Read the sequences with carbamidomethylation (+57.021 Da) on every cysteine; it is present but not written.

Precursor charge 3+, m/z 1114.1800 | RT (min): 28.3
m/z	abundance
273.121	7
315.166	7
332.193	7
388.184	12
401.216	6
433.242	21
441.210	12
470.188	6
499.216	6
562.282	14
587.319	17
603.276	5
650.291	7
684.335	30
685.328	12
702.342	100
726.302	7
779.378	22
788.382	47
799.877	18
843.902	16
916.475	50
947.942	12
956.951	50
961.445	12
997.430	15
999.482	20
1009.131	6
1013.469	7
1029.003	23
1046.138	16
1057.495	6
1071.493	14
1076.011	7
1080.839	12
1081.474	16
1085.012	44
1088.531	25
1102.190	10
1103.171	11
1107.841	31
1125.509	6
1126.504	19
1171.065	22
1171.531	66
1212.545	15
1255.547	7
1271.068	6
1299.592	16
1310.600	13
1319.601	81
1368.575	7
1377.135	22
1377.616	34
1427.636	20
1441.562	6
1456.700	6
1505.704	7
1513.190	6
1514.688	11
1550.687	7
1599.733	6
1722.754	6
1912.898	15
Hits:
#1 VSQGSKDPAEGDGAQPEETPRDGDKPEETQGK picked at isotope +1 | highly likely, 90%
Elemental formula: C135H215N41O58 | Backbone bonds with an ion: 17 of 31 | Protein match: Neutral alpha-glucosidase AB (GANAB, Q14697) | Location: 186-217 | Protein's organism: Homo sapiens | Observed mass: 3339.518 Da (M+1 peak)
What each peak is: 273.121: int SQG, 315.166: b3+, 332.193: y3+, 388.184: int GSKD, 401.216: int QGSK, 433.242: y4+, 441.210: b5-H2O+, 470.188: int PAEGD, 562.282: y5+, 587.319: b6+, 650.291: b14++, 684.335: b7-H2O+, 685.328: b7-NH3+, 702.342: b7+, 779.378: y14++, 788.382: y7+, 843.902: y15++, 916.475: y8+, 947.942: y17-H2O++, 956.951: y17++, 999.482: b10+, 1009.131: y29+++, 1071.493: y10-NH3+, 1076.011: y20-H2O++, 1085.012: y20++, 1088.531: y10+, 1107.841: prec-H2O+++, 1126.504: b22++, 1171.531: b12+, 1212.545: b24++, 1271.068: y24++, 1299.592: b14+, 1310.600: y25-H2O++, 1319.601: y25++, 1368.575: y26-NH3++, 1377.135: y26++, 1427.636: b15+, 1456.700: y13+, 1513.190: y29++, 1912.898: y17+

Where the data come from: Sample from Homo sapiens. Sample conditions: material: colon mucosa biopsy (sigmoid); clinical group: healthy control; method: nanoLC C18, Q Exactive Plus, positive DDA, label-free. The protease here was trypsin. Fragmentation | HCD.